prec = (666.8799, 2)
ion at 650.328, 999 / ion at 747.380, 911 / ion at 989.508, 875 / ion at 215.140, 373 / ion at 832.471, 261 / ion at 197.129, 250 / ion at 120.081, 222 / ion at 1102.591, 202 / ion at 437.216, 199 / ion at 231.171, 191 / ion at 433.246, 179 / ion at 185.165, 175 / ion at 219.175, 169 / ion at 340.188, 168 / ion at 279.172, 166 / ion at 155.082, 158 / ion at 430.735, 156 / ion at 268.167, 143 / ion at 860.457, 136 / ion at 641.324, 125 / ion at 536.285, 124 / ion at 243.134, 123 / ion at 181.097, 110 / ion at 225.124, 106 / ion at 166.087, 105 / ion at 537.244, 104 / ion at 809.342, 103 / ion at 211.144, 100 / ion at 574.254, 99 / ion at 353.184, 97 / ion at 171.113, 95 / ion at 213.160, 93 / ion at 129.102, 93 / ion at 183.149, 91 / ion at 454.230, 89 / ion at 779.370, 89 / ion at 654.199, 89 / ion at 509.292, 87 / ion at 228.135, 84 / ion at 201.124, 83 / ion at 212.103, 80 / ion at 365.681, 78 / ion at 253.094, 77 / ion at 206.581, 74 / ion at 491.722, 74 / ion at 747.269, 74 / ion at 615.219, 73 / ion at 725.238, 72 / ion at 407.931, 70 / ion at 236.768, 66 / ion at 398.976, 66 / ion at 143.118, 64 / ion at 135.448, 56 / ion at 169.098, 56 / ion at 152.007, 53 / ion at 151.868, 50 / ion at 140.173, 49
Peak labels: 231.171 is y2 +VL, 437.216 is b4, 536.285 is b5 +V, 650.328 is b6 +N, 747.380 is b7 +P, 860.457 is b8 +L, 430.735 is b8^2, 989.508 is b9 +E, 1102.591 is b10 +I, 213.160 is y2-H2O, 365.681 is b7-NH3^2, 832.471 is a8, 183.149 is internal PL-CO, 211.144 is internal PL, 212.103 is internal NP, 215.140 is internal LE-CO, 225.124 is internal LE-H2O, 243.134 is internal LE, 253.094 is internal HD, 340.188 is internal PLE, 454.230 is internal NPLE
Candidate: IAHDVNPLEIVL (almost certain)
Mods: none; Molecular formula: C61H101N15O18; Calculated monoisotopic mass: 1331.7449 Da; Error: +0.3 ppm; Explained intensity: 59%; Backbone bonds with an ion: 7 of 11; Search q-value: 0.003; Source protein: Large ribosomal subunit protein eL8 (rpl-7A, Q966C6); Position in protein: 158-169; Species: Caenorhabditis elegans; Observed mass: 1331.745 Da

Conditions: Sampled organism(s): Caenorhabditis elegans. Protease for the digest: chymotrypsin.